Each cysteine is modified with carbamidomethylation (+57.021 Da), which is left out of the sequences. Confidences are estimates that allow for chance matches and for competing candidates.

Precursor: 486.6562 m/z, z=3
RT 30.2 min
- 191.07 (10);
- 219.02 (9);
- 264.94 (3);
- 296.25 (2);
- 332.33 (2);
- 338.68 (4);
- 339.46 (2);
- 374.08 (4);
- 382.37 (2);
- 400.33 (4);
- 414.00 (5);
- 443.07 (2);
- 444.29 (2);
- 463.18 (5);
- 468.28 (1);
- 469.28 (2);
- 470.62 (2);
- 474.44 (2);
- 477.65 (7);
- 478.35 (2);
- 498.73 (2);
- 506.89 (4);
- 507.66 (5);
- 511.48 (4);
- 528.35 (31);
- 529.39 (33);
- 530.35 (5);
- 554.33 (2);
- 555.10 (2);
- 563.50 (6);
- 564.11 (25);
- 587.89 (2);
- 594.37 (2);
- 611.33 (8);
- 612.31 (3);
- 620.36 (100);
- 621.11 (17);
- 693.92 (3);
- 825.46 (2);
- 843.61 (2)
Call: AFLIEEQK[Label:2H(4)]IVK[Label:2H(4)]K[Label:2H(4)] (0.99)
Modified residues: a SILAC label on K8, a SILAC label on K11 and a SILAC label on K12 | Chemical formula: C68H104[2H]12N16O18 | Monoisotopic mass: 1456.9407 Da | Matched intensity: 53% | Cleavages seen: 5 of 11 | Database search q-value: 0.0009 | Precursor neutral mass: 1456.947 Da | Residues whose order the peaks leave open: E6-K12
Fragment assignments:
* 191.07 = a2
* 219.02 = b2
* 338.68 = y8+++
* 443.07 = y7++
* 463.18 = y11+++
* 478.35 = y4-NH3
* 507.66 = y8++
* 564.11 = y9++
* 611.33 = y10-H2O++
* 620.36 = y10++
* 693.92 = y11++

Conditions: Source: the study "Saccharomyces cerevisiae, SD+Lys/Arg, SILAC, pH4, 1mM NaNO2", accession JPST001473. Species sampled: Saccharomyces cerevisiae. Conditions of this sample: material: whole cells; medium: SD medium pH 4.0 with arginine and lysine; time: 1 h; extract: SDS-PAGE gel slice, trypsin digest; silac mix: light untreated control and heavy 1 mM NaNO2. Digestion: trypsin. Measured on LTQ Orbitrap (CID). Low-resolution MS/MS; allow 0.5 m/z on fragment masses.